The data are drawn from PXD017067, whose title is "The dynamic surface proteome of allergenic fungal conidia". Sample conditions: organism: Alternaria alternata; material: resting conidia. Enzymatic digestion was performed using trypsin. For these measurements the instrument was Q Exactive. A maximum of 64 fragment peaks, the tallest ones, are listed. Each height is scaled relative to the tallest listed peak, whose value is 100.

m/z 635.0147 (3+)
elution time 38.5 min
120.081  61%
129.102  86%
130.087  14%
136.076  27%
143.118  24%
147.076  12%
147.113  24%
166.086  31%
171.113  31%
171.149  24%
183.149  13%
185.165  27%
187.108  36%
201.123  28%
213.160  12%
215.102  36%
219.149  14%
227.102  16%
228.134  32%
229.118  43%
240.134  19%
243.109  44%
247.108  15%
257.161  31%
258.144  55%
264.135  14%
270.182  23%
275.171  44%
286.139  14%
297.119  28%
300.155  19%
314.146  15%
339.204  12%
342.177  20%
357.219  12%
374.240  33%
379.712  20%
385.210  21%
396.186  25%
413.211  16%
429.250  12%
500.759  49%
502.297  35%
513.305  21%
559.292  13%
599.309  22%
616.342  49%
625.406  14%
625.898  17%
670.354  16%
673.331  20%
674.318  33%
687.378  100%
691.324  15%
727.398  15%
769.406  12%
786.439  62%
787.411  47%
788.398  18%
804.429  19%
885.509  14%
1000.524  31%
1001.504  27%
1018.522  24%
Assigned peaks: {"147.113": "y1 +K", "275.171": "y2 +Q", "374.240": "y3 +V", "502.297": "y5 +GA", "616.342": "y6 +N", "687.378": "y7 +A", "786.439": "y8 +V", "885.509": "y9 +V", "804.429": "b7", "1018.522": "b9 +VD", "559.292": "b10(2+) +V", "129.102": "y1-H2O", "130.087": "y1-NH3", "257.161": "y2-H2O", "258.144": "y2-NH3", "357.219": "y3-NH3", "599.309": "y6-NH3", "300.155": "y6-NH3(2+)", "670.354": "y7-NH3", "385.210": "y8-NH3(2+)", "673.331": "b6-H2O", "674.318": "b6-NH3", "1001.504": "b9-NH3", "500.759": "b9-H2O(2+)", "264.135": "a2", "143.118": "int VA-CO", "171.113": "int VA", "185.165": "int IV-CO", "187.108": "int VD-CO", "201.123": "int DI-CO", "213.160": "int IV", "215.102": "int VD", "228.134": "int VQ", "229.118": "int DI", "243.109": "int ANG", "270.182": "int VVA", "286.139": "int GDI", "314.146": "int ANGA", "342.177": "int VANG", "136.076": "Imm-Y"}
First choice: QYKVGDIVDVVANGAVQK (prob. 0.99)
Monoisotopic mass: 1902.0211 Da | Precursor error: +0.6 ppm | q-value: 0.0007 | Order not shown by the fragments: Q1-I7, V8-D9, G14-A15